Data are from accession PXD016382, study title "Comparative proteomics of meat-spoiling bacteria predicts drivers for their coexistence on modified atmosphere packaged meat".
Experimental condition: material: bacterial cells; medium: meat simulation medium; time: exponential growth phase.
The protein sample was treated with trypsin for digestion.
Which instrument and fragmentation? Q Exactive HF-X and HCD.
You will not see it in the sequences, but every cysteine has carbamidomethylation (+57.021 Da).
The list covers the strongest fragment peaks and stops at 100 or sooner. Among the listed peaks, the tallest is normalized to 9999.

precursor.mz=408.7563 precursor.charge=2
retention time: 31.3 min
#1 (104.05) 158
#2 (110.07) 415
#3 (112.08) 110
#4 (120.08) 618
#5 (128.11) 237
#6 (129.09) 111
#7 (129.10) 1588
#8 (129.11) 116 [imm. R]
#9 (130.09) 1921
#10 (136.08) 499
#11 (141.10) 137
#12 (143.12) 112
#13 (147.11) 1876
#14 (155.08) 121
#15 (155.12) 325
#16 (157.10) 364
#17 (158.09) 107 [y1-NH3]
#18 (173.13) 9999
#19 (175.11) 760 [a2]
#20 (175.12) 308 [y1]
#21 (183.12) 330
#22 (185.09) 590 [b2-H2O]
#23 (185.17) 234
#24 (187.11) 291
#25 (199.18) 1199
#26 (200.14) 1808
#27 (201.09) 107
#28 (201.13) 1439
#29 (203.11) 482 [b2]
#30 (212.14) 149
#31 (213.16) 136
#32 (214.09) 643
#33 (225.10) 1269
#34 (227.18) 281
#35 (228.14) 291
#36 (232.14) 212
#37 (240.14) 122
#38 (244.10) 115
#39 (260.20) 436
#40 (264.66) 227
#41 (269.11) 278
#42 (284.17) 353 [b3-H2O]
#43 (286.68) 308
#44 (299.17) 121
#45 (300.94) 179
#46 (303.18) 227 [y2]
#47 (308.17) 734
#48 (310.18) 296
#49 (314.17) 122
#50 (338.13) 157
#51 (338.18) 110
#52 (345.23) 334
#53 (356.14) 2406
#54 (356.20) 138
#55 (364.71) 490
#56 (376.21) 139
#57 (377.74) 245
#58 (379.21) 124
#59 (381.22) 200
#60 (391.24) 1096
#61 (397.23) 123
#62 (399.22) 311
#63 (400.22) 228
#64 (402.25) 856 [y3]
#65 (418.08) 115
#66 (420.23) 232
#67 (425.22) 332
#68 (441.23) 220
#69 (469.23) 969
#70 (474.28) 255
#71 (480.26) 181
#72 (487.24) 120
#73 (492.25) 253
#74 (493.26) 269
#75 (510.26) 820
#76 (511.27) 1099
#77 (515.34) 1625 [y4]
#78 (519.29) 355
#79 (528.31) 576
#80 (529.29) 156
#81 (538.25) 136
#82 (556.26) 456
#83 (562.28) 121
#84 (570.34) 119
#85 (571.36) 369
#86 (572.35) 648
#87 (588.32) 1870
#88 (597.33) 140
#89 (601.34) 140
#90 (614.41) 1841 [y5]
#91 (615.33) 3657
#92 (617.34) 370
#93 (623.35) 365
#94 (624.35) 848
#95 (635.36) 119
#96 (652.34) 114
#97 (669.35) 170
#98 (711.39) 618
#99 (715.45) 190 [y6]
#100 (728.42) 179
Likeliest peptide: TTVLVQR, fairly confident, 90%
Modifications: none
Chemical formula: C35H65N11O11
Explained intensity: 12%
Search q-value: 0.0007
Probably mixed in: SLSHMLK [z=2] - y1 (147.11), b2 (201.13), y2 (260.20), y3 (391.24), b4 (425.22), b5 (556.26), y5 (615.33), b6 (669.35), y6 (728.42)